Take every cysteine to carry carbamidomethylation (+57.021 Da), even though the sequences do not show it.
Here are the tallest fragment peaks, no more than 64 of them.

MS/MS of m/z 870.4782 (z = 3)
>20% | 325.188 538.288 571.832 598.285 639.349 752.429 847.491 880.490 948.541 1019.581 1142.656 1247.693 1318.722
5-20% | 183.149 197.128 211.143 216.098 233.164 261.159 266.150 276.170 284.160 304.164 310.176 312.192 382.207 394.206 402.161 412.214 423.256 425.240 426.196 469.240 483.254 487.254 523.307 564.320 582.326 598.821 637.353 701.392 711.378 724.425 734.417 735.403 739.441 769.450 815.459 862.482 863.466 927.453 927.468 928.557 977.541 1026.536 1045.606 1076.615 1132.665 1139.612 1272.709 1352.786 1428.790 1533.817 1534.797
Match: PVQGSLGLQPVSQADLATPLVDLYK, probability 99%
Modifications: none
Formula: C118H193N29O37
Calculated mass: 2608.4112 Da
Cleavages seen: 20 of 24
Protein: Ubiquitin carboxyl-terminal hydrolase (BJF96_g10144, A0AA44W7X4)
Order not shown by the fragments: P1-V2, S12-Q13, P19-L20, Y24-K25
Labelled peaks: y2 at 310.176, y3 at 423.256, y4 at 538.288, y5 at 637.353, y7 at 847.491, y8 at 948.541, y9 at 1019.581, y10 at 1132.665, y11 at 1247.693, y12 at 1318.722, y14 at 1533.817, b2 at 197.128, b3 at 325.188, b4 at 382.207, b5 at 469.240, b6 at 582.326, b7 at 639.349, b8 at 752.429, b9 at 880.490, b10 at 977.541, b11 at 1076.615, y13-H2O at 1428.790, b6-H2O at 564.320, b8-H2O at 734.417, b8-NH3 at 735.403, b9-H2O at 862.482, b9-NH3 at 863.466, int. PL-CO at 183.149, int. PL at 211.143, int. SQ at 216.098, int. PVS-H2O at 266.150, int. PVS at 284.160, int. TPL at 312.192, int. SQAD at 402.161, int. PLVD at 425.240, int. PVSQA at 483.254, int. PVSQAD at 598.285, int. PLVDLY at 701.392

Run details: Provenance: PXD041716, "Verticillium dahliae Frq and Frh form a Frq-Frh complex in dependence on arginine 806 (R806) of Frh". Sample: Verticillium dahliae JR2. The sample: strain: JR2; material: mycelium; medium: simulated xylem medium; time: 2 days; extract: GFP pull-down eluate. Proteolysis: trypsin. Mass spectrometer used: Q Exactive HF. Charge deconvolution was applied to those fragments whose charge was readable.